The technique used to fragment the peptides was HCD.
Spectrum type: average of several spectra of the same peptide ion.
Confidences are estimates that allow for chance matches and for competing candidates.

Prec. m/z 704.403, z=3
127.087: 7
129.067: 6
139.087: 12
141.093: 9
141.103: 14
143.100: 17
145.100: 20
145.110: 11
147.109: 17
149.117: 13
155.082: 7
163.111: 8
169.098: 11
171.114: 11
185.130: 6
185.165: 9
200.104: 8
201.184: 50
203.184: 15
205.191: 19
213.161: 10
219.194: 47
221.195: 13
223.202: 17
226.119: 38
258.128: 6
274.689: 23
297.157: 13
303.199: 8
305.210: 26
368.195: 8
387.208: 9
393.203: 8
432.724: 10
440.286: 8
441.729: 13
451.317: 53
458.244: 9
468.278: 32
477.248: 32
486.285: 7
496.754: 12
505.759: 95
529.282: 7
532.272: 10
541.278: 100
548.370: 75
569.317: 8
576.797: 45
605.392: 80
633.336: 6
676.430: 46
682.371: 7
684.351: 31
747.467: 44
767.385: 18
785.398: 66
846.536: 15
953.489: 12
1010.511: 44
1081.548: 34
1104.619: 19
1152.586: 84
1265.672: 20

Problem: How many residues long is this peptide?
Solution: Residues: 16.

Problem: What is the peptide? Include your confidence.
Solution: [iTRAQ8plex]-YTDTPAGAALVAAGPK[iTRAQ8plex]
Est. probability: 99%
Lower-ranked matches: -

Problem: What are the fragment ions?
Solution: 451.32 = y1, 548.37 = y2, 274.69 = y2++, 605.39 = y3, 303.20 = y3++, 676.43 = y4, 747.47 = y5, 846.54 = y6, 468.28 = b1, 684.35 = b3, 785.40 = b4, 953.49 = b6, 1010.51 = b7, 1081.55 = b8, 1152.59 = b9, 1265.67 = b10, 767.39 = b4-H2O, 440.29 = a1, 127.09 = internal GP-CO, 129.07 = internal AG, 141.10 = internal PA-CO, 155.08 = internal GP, 169.10 = internal PA, 171.11 = internal VA, 185.13 = internal AL, 185.17 = internal LV-CO, 200.10 = internal AGA, 213.16 = internal LV, 226.12 = internal PAG, 297.16 = internal PAGA, 368.20 = internal PAGAA, 305.21 = intact tag

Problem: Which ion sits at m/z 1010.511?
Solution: The annotation at m/z 1010.511 is b7, which stands for the first 7 residues (YTDTPAG), charge 1+.

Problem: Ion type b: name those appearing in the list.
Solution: b1, b3, b4, b6, b7, b8, b9 and b10.